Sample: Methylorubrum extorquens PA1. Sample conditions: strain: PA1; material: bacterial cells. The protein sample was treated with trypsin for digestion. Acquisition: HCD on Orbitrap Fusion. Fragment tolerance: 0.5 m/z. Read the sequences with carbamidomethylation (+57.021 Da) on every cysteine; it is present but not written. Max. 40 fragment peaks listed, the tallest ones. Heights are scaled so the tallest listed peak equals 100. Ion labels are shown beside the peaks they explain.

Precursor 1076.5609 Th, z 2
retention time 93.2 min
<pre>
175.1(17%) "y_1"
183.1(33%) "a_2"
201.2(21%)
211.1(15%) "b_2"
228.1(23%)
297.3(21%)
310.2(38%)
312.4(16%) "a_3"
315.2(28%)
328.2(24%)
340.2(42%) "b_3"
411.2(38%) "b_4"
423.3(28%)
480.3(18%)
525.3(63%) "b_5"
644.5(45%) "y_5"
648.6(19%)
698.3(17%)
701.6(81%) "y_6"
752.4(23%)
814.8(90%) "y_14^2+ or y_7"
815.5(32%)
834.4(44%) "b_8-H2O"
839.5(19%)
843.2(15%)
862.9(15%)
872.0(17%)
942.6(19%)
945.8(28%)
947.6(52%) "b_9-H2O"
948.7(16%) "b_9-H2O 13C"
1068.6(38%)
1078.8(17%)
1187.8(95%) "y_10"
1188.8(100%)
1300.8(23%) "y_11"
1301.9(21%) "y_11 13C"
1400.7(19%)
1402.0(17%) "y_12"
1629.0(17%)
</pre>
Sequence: [Gln->pyro-Glu]-QVEANPETLPEFLGPPKFR (confident, 99%)
Modified residues: cyclisation to pyroglutamate on the N-terminus | Calculated mass: 2151.1001 Da | Precursor error: +3.3 ppm | Intensity explained: 54% | Bond coverage: 10 of 18 | Order not fixed by the main ion series: Q1-V2, P6-E7, P10-L13, P15-F18